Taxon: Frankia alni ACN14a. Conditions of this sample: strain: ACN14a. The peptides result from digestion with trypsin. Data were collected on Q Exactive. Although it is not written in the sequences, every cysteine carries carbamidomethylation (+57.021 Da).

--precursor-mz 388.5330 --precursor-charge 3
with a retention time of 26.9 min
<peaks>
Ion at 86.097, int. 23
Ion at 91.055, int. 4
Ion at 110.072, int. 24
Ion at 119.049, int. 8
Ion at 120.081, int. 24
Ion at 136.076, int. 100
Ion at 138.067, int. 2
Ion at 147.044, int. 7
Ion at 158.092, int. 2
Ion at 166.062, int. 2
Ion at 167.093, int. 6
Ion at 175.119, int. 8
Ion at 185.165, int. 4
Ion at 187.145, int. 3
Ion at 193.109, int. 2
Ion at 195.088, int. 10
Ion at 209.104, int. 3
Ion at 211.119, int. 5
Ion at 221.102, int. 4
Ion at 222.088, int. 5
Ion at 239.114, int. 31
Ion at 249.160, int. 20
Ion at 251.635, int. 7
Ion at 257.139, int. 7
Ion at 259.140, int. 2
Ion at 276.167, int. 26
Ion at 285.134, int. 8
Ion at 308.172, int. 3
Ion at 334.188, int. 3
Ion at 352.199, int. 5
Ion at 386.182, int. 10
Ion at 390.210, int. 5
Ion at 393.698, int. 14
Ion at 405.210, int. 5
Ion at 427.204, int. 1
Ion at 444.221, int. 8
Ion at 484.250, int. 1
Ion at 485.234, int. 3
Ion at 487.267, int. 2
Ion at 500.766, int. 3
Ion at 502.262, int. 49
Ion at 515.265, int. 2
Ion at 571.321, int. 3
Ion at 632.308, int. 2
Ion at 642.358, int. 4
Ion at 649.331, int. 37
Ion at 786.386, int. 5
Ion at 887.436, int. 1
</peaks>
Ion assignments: 175.119 is y1+; 276.167 is y2+; 405.210 is y3+; 502.262 is y4+; 251.635 is y4++; 649.331 is y5+; 786.386 is y6+; 393.698 is y6++; 887.436 is y7+; 444.221 is y7++; 500.766 is y8++; 515.265 is b4+; 158.092 is y1-NH3+; 484.250 is y4-H2O+; 485.234 is y4-NH3+; 632.308 is y5-NH3+; 249.160 is a2+; 487.267 is a4+; 211.119 is int TH-CO; 221.102 is int TH-H2O; 239.114 is int TH; 257.139 is int HF-CO; 285.134 is int HF; 334.188 is int ITH-H2O; 352.199 is int ITH; 386.182 is int THF; 86.097 is immonium L/I; 110.072 is immonium H; 120.081 is immonium F; 136.076 is immonium Y
Peptide matches:
1. YITHFPETR (confidence 99%)
Intensity explained: 86%
Bonds covered: 8 of 8
Species: Frankia alni
Precursor neutral mass: 1162.577 Da
Residues the ladder does not order: none